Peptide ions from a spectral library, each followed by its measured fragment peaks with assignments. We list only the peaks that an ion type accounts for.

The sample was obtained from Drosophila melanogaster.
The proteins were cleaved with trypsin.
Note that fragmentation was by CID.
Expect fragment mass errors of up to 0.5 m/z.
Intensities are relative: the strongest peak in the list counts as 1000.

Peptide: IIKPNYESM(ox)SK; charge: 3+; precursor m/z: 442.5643
430.11;43 [b7^2+]
437.67;155 [y7^2+]
468.45;94 [y4]
469.37;24 [y4 iso1]
550.53;1000 [y9^2+]
597.50;46 [y5]
607.09;565 [y10^2+]
971.57;26 [y8]
Confidence: highly likely